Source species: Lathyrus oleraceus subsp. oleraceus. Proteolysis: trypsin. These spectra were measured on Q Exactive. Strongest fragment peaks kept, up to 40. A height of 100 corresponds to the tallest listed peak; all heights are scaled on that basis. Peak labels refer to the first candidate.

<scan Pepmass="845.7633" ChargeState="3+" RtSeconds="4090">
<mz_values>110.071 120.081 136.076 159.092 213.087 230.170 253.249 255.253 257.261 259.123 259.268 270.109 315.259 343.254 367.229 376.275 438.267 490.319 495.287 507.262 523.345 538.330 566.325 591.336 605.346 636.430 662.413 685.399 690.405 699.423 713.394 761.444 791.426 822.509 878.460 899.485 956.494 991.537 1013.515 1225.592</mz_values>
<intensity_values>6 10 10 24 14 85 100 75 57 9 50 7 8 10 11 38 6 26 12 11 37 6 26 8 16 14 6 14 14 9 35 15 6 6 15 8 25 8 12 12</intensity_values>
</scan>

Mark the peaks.
376.275 -> y1 +K[TMT6plex], 490.319 -> y2 +N, 605.346 -> y3 +D, 791.426 -> y4 +W, 878.460 -> y5 +S, 991.537 -> y6 +L, 367.229 -> b1 +[TMT6plex]-H, 438.267 -> b2 +A, 495.287 -> b3 +G, 566.325 -> b4 +A, 713.394 -> b5 +F, 956.494 -> b7 +WG, 1013.515 -> b8 +G, 507.262 -> b8²⁺, 1225.592 -> b10 +PD, 538.330 -> a4, 685.399 -> a5, 270.109 -> int. GPD, 110.071 -> Imm-H, 120.081 -> Imm-F, 136.076 -> Imm-Y, 159.092 -> Imm-W, 230.170 -> intact tag

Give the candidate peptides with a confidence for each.
[TMT6plex]-HAGAFWGGPDYGVLSWDNK[TMT6plex] 99%

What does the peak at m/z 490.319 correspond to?
For m/z 490.319, the assignment is y2: the last 2 residues (NK), charge 1+.